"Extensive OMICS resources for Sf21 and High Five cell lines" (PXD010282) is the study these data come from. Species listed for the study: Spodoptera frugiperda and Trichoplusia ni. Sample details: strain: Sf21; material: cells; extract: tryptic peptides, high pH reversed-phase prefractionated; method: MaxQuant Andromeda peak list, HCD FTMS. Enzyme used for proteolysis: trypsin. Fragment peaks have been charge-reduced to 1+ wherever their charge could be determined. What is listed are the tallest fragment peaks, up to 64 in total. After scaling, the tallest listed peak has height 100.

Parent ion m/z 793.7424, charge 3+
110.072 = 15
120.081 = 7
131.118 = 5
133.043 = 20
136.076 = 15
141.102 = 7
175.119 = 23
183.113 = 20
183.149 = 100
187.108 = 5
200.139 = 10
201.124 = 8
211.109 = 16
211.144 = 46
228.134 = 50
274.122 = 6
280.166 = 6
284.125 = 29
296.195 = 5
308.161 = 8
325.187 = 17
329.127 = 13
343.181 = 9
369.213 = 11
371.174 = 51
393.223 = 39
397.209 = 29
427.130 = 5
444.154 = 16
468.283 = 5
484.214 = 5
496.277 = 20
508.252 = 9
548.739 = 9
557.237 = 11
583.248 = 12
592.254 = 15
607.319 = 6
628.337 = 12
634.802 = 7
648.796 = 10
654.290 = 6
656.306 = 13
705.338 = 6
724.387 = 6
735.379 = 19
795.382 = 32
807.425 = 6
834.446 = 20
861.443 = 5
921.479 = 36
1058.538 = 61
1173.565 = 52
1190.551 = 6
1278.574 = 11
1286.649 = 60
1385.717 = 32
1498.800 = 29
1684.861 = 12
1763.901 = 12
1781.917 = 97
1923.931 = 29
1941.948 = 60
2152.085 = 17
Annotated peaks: {"175.119": "y1", "393.223": "y3", "508.252": "y4", "607.319": "y5", "735.379": "y6", "834.446": "y7", "921.479": "y8", "1058.538": "y9", "1173.565": "y10", "1286.649": "y11", "1385.717": "y12", "1498.800": "y13", "807.425": "y14(2+)", "1684.861": "y15", "1781.917": "y16", "1941.948": "y17", "2152.085": "y19", "228.134": "b2", "325.187": "b3", "1763.901": "y16-18", "1923.931": "y17-18", "211.109": "b2-17", "308.161": "b3-17", "200.139": "a2", "183.149": "PI-28 internal", "187.108": "SV internal", "211.144": "PI internal", "274.122": "IC[Carbamidomethyl] internal", "284.125": "PAD internal", "329.127": "C[Carbamidomethyl]PA internal", "371.174": "PIC[Carbamidomethyl] internal", "397.209": "PADL internal", "444.154": "C[Carbamidomethyl]PAD internal", "496.277": "PADLV internal", "654.290": "PIC[Carbamidomethyl]PAD internal", "110.072": "H immonium", "120.081": "F immonium", "133.043": "C(cam) immonium"}
Ranking:
- INPIC[Carbamidomethyl]PADLVIDHSVQVDFAR - 99%
PTMs: carbamidomethylation on C5 | Formula: C105H167N29O32S | Observed mass: 2378.205 Da